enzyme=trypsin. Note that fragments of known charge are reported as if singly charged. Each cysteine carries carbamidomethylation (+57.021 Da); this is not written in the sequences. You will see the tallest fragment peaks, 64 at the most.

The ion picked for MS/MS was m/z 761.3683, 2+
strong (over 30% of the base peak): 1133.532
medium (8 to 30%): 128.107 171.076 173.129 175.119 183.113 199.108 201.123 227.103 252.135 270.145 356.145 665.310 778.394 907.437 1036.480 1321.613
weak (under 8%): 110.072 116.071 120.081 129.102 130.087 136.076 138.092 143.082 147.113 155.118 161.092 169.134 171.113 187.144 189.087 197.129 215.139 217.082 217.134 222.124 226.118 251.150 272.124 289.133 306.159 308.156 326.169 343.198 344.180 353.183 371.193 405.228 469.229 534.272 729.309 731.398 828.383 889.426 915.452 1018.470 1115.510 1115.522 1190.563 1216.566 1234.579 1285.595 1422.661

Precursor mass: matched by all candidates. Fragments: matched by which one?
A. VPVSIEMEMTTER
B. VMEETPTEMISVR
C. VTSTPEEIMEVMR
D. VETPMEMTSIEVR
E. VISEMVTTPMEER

The answer is C, VTSTPEEIMEVMR.

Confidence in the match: 0.99
Fragment ions: 175.12: y1; 306.16: y2; 405.23: y3; 534.27: y4; 665.31: y5; 778.39: y6; 907.44: y7; 1036.48: y8; 1133.53: y9; 1234.58: y10; 1321.61: y11; 1422.66: y12; 201.12: b2; 1216.57: b11; 289.13: y2-NH3; 889.43: y7-H2O; 1018.47: y8-H2O; 1115.52: y9-H2O; 183.11: b2-H2O; 270.15: b3-H2O; 371.19: b4-H2O; 173.13: a2; 161.09: int. TS-CO; 171.08: int. TS-H2O; 171.11: int. TP-CO; 189.09: int. TS; 199.11: int. TP; 227.10: int. PE; 356.15: int. PEE; 469.23: int. PEEI; 729.31: int. PEEIME